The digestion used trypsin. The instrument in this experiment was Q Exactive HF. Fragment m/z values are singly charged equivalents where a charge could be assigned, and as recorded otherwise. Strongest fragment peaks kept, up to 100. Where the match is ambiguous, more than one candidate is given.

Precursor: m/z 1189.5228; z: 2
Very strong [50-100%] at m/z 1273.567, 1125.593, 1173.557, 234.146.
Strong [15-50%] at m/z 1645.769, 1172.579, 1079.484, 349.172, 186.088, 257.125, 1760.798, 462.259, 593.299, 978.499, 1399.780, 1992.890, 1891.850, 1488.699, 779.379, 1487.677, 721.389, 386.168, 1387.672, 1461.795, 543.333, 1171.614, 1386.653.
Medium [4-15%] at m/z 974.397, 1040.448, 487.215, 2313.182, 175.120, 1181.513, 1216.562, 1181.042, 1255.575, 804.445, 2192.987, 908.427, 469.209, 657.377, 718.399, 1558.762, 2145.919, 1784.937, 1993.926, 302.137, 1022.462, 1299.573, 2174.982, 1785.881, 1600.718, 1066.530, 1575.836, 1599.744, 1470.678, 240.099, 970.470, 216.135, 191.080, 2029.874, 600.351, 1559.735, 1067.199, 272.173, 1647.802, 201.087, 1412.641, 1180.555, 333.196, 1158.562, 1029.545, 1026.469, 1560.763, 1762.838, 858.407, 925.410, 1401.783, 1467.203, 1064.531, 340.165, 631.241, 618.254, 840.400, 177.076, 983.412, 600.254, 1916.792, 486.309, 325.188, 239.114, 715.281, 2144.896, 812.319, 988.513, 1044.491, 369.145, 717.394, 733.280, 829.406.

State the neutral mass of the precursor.
M = (m/z − 1.00728) × 2 = 2377.031 Da.

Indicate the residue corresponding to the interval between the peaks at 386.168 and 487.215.
A residue mass of 101.048, that of threonine (T), matches the observed gap of 101.047.

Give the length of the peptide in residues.
Residues: 22.

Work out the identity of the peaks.
- y2+, 234.146
- y3+, 349.172
- y4+, 462.259
- y5+, 593.299
- y6+, 779.379
- y7+, 908.427
- y8+, 1022.462
- y9+, 1079.484
- y10+, 1216.562
- y11+, 1273.567
- y12+, 1386.653
- y15+, 1645.769
- y16+, 1760.798
- y17+, 1891.850
- y18+, 1992.890
- y20+, 2192.987
- b2+, 186.088
- b3+, 257.125
- b4+, 386.168
- b5+, 487.215
- b6+, 618.254
- b7+, 733.280
- b13+, 1299.573
- b18+, 1916.792
- b19+, 2029.874
- b20+, 2144.896
- y2-H2O+, 216.135
- y11-H2O+, 1255.575
- y13-NH3+, 1470.678
- y20-H2O+, 2174.982
- b3-H2O+, 239.114
- b3-NH3+, 240.099
- b4-NH3+, 369.145
- b5-H2O+, 469.209
- b6-H2O+, 600.254
- b7-H2O+, 715.281
- b10-H2O+, 974.397
- AE internal, 201.087
- AET internal, 302.137

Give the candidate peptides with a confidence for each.
NAAETMDSATIGHGNEWMLDSK, 99%

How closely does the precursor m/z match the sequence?
Taking 1189.5230 as the calculated m/z, the error equals -0.2 ppm.

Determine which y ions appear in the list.
y2, y3, y4, y5, y6, y7, y8, y9, y10, y11, y12, y15, y16, y17, y18 and y20.

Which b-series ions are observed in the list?
b2, b3, b4, b5, b6, b7, b13, b18, b19 and b20.